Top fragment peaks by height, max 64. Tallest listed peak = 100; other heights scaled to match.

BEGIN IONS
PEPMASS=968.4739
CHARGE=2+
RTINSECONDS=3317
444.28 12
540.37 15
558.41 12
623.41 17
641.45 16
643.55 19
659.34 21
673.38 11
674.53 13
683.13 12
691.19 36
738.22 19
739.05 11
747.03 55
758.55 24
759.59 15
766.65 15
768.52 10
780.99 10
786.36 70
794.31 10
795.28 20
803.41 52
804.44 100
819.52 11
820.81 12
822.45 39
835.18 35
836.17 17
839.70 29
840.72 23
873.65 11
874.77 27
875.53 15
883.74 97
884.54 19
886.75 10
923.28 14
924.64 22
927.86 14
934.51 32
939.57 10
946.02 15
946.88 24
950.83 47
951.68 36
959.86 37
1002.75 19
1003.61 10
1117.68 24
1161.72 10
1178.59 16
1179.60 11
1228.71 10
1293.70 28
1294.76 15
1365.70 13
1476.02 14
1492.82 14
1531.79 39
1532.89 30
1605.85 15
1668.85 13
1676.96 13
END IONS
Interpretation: [Carbamidomethyl]-LPHGTQQDEDDAQLALK
ID confidence: fairly high
Modifications: carbamidomethylation on the N-terminus | Calculated mass: 1934.9334 Da | Intensity explained: 47% | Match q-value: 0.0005 | Protein: NH(3)-dependent NAD(+) synthetase (nadE, P08164) | Protein positions: 80-96 | Species: Bacillus subtilis | Observed mass: 1934.933 Da
Fragment ions: {"444.28": "b4-H2O or y4", "623.41": "y11 2+", "643.55": "y6", "673.38": "b6-H2O", "683.13": "b12 2+", "747.03": "b13 2+", "758.55": "y7", "766.65": "y14 2+", "803.41": "b14 2+", "819.52": "b7", "835.18": "y15 2+", "873.65": "y8", "883.74": "y16 2+", "934.51": "b8", "959.86": "p-H2O 2+", "1002.75": "y9", "1003.61": "y9 M+1", "1117.68": "y10", "1178.59": "b10", "1179.60": "b10 M+1", "1228.71": "y11-NH3", "1293.70": "b11", "1294.76": "b11 M+1", "1492.82": "b13", "1531.79": "y14", "1532.89": "y14 M+1", "1605.85": "b14", "1668.85": "y15", "1676.96": "b15"}

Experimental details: Sample from Bacillus subtilis subsp. subtilis str. 168. Recorded for this sample: strain: 168 trp+; material: cells; extract: trypsin digest; method: LTQ Orbitrap Elite, CID. Protein digestion was performed with trypsin. These are CID spectra. Low-resolution MS/MS; allow 0.5 m/z on fragment masses.